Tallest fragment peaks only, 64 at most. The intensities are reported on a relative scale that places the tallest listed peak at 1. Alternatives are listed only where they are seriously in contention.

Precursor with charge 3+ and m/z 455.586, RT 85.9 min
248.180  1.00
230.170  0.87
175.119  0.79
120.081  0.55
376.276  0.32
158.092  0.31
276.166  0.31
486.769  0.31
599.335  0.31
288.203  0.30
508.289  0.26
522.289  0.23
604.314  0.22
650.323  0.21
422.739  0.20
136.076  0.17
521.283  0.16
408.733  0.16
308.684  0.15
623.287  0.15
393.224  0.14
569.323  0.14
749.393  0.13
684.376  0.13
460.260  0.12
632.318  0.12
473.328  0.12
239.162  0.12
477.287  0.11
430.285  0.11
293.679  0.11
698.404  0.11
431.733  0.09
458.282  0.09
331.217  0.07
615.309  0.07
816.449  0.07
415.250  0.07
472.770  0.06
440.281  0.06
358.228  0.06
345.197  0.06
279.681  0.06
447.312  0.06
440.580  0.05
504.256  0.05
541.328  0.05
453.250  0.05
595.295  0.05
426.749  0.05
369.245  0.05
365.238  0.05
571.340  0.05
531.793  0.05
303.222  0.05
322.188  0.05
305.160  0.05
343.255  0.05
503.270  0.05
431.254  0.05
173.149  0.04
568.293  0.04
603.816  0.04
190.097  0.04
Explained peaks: 175.119 -> y1, 322.188 -> y2, 393.224 -> y3, 521.283 -> y4, 650.323 -> y5, 749.393 -> y6, 453.250 -> y7++, 331.217 -> b1, 460.260 -> b2, 308.684 -> b3++, 422.739 -> b5++, 486.769 -> b6++, 522.289 -> b7++, 158.092 -> y1-NH3, 305.160 -> y2-NH3, 503.270 -> y4-H2O, 504.256 -> y4-NH3, 632.318 -> y5-H2O, 599.335 -> b3-NH3, 698.404 -> b4-NH3, 303.222 -> a1, 120.081 -> imm(F), 230.170 -> intact tag
Top candidate: (+229.16)-TERVEQAFR, probability 0.99
Modified residues: a TMT 6/10/11-plex tag on the N-terminus; Elemental formula: C56[13C]4H98N17[15N]O18; Monoisotopic mass: 1363.7411 Da; Cleavages seen: 8 of 8; Protein match: Protein-L-isoaspartate O-methyltransferase domain-containing protein 1 (PCMTD1, Q96MG8); Protein positions: 26-34; Residues whose order the peaks leave open: none

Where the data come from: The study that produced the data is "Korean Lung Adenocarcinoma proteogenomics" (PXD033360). The sample was taken from Homo sapiens. Recorded for this sample: material: lung tissue; clinical group: never-smoker lung adenocarcinoma without EGFR or ALK alteration; extract: tryptic peptides, high-pH reversed-phase fraction, global proteome; fraction: 6. Protease: trypsin. Instrument: Q Exactive (fragmentation by HCD).